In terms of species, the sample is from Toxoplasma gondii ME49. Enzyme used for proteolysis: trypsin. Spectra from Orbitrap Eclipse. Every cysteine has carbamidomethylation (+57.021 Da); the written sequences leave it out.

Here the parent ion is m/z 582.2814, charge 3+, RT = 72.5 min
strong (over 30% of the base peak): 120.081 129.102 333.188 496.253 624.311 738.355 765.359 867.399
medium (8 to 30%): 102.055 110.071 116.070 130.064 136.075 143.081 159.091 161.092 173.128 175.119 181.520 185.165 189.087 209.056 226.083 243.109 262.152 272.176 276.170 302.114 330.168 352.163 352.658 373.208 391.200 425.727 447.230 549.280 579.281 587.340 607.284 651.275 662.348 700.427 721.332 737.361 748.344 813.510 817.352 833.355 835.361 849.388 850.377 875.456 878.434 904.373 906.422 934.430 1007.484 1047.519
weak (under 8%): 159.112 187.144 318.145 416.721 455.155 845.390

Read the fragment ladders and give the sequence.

The uncharged mass of the precursor at m/z 582.2814 (3+) is 1743.822 Da.

From a start of water plus a proton (19.018), the y ions read from the C-terminal end:
y1 175.119: +156.101 = R
y2 262.152: +87.033 = S
y3 333.188: +71.036 = A
y4 496.253: +163.065 = Y
y5 624.311: +128.058 = Q
y6 738.355: +114.044 = N
y7 867.399: +129.044 = E
The gap from the last y ion to the whole peptide (MH+) is 877.43, which corresponds to unidentified residues

Series: b; read from: N-terminus; start: a proton (1.007):
b2 189.087: +188.080 = possibly G + M, or S + T
b? 579.281: +390.194 = unidentified residues
b? 765.359: +186.078 = W
b? 1007.484: +242.125 = possibly E + L/I, or K + N

Across the two ladders, b 765.359 to the complement of y 867.399: 113.08 = L/I

That gives <188.080><390.194>WLENQYASR; these steps do not settle the rest. Mass does not tell L from I, so L stands for either.

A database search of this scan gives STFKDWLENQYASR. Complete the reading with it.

ST accounts for the 188.080 gap (calc. 188.080).
FKD accounts for the 390.194 gap (calc. 390.190).
Its calculated mass is 1743.822 Da, and the precursor gives 1743.822.

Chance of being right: 0.99
Annotated peaks: 102.055 [Imm-E]; 120.081 [Imm-F]; 136.075 [Imm-Y]; 159.091 [Imm-W]; 161.092 [a2]; 175.119 [y1]; 189.087 [b2]; 243.109 [int. NQ]; 262.152 [y2]; 276.170 [int. FK]; 302.114 [int. DW]; 318.145 [b3-H2O]; 333.188 [y3]; 391.200 [int. FKD]; 496.253 [y4]; 579.281 [b5]; 607.284 [y5-NH3]; 624.311 [y5]; 721.332 [y6-NH3]; 737.361 [a6]; 738.355 [y6]; 765.359 [b6]; 849.388 [y7-H2O]; 850.377 [y7-NH3]; 867.399 [y7]; 1007.484 [b8]